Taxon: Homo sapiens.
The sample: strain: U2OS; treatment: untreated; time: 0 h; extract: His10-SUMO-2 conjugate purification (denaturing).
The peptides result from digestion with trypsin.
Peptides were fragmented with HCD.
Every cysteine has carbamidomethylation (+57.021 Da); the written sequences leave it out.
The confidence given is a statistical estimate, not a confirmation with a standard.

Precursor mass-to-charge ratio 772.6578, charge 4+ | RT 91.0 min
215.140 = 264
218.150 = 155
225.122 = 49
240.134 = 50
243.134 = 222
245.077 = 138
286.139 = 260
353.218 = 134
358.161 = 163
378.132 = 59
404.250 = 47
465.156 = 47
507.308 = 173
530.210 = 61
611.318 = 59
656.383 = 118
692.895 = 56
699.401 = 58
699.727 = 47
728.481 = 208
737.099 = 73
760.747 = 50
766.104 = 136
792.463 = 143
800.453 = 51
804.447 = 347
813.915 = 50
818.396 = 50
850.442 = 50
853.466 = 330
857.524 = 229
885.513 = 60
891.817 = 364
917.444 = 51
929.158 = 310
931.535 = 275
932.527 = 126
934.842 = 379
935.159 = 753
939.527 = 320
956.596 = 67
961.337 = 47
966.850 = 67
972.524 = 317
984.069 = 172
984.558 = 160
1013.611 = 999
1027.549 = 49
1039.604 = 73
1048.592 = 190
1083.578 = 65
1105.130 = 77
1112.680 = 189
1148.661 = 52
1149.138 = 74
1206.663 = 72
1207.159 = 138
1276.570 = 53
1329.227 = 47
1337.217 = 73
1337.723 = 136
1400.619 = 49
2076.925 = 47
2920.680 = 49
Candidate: [+43.0058]-EIEDFDSLEALRLEGNTVGVEAARVIAK
Confidence: confident
Next best: nothing close
Mods: carbamylation on the N-terminus
Precursor mass error: +4.4 ppm
Share of listed intensity explained: 63%
Bond coverage: 16 of 27
Protein: Ran GTPase-activating protein 1 (RANGAP1, P46060)
Position in protein: 44-71
Protein's organism: Homo sapiens
Peak identities:
1013.611,y10
934.842,y26^3
891.817,y25^3
804.447,y23^3
853.466,y24^3
972.524,y27^3
215.140,internal IE-CO
286.139,b2
857.524,y8
243.134,internal IE
728.481,y7
1048.592,y20^2
1112.680,y11
507.308,y10^2
984.069,y19^2
358.161,internal IED
218.150,y2
245.077,internal ED
766.104,y22^3
1337.723,y25^2 M+1
656.383,y19^3
1105.130,y21^2
1039.604,y20-H2O^2
737.099,y21^3
1337.217,y25^2
956.596,y9
530.210,b4
378.132,internal DFD
699.401,y20^3
692.895,y14^2
1148.661,y22^2
225.122,internal IE-H2O